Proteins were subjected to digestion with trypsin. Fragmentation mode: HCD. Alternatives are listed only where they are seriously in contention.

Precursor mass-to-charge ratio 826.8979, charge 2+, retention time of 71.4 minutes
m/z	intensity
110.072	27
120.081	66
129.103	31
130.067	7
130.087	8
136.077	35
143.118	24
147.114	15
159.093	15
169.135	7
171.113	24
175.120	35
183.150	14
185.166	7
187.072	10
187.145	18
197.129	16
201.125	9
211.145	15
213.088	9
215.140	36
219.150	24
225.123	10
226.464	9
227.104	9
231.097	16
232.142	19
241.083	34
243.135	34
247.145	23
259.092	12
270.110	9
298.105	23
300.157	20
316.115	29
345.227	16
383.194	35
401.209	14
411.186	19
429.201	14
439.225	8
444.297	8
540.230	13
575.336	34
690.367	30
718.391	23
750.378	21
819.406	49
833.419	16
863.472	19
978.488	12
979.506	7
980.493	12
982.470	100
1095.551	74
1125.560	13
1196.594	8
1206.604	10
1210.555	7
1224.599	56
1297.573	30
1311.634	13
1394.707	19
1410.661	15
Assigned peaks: [(175.120, "y1 +R"), (232.142, "y2 +G"), (345.227, "y3 +L"), (444.297, "y4 +V"), (575.336, "y5 +M"), (690.367, "y6 +D"), (819.406, "y7 +E"), (982.470, "y8 +Y"), (1095.551, "y9 +L"), (1224.599, "y10 +E"), (1394.707, "y12 +GL"), (259.092, "b2 +EE"), (316.115, "b3 +G"), (429.201, "b4 +L"), (241.083, "b2-H2O"), (298.105, "b3-H2O"), (411.186, "b4-H2O"), (540.230, "b5-H2O"), (231.097, "a2"), (143.118, "GL-CO internal"), (171.113, "GL internal"), (187.072, "EG internal"), (215.140, "LE-CO internal"), (225.123, "LE-H2O internal"), (243.135, "LE internal"), (300.157, "EGL internal"), (136.077, "immonium Y")]
Top hit: EEGLELYEDMVLGR (confidence 0.99)
Molecular formula: C71H113N17O26S
Monoisotopic mass: 1651.7763 Da
Matched intensity: 57%
Bond coverage: 12 of 13
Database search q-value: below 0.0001
Observed mass: 1651.781 Da
Order taken from the database: none